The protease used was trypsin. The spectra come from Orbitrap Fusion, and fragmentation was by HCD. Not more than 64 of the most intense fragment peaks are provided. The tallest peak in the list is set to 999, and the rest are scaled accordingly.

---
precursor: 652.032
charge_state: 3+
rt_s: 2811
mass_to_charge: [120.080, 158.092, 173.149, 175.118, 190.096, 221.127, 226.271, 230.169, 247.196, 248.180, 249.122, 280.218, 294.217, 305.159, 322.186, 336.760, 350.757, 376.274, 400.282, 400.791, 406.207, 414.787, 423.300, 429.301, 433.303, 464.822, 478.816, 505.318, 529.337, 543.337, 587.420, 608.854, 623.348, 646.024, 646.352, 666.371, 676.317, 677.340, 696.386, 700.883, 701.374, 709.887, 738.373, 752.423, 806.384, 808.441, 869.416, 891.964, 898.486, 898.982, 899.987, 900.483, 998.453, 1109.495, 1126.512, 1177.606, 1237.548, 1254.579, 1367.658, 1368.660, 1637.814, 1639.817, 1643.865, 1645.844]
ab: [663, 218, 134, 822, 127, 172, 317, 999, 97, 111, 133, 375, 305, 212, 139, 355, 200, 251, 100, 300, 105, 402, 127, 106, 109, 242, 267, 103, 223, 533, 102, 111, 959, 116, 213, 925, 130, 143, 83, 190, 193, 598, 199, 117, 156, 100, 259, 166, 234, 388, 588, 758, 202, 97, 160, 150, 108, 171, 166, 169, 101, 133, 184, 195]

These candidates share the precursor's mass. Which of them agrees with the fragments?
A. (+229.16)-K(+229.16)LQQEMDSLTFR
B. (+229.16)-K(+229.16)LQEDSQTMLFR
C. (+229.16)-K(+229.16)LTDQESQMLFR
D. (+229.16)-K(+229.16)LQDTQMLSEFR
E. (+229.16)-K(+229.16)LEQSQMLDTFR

(+229.16)-K(+229.16)LQQEMDSLTFR (A).

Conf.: very high
Ion assignments: 175.118 [y1 +R]; 322.186 [y2 +F]; 623.348 [y5 +SLT]; 738.373 [y6 +D]; 869.416 [y7 +M]; 998.453 [y8 +E]; 1126.512 [y9 +Q]; 1254.579 [y10 +Q]; 1367.658 [y11 +L]; 587.420 [b1 +(+229.16)-K(+229.16)]; 294.217 [b1++]; 350.757 [b2++ +L]; 414.787 [b3++ +Q]; 478.816 [b4++ +Q]; 543.337 [b5++ +E]; 608.854 [b6++ +M]; 666.371 [b7++ +D]; 709.887 [b8++ +S]; 158.092 [y1-NH3]; 305.159 [y2-NH3]; 406.207 [y3-NH3]; 1109.495 [y9-NH3]; 1237.548 [y10-NH3]; 700.883 [b8-H2O++]; 701.374 [b8-NH3++]; 808.441 [b10-NH3++]; 646.024 [p-H2O+++]; 646.352 [p-NH3+++]; 221.127 [int(TF-CO)]; 249.122 [int(TF)]; 120.080 [Imm-F]; 230.169 [cleaved tag]; 1368.660 [y11 isotope]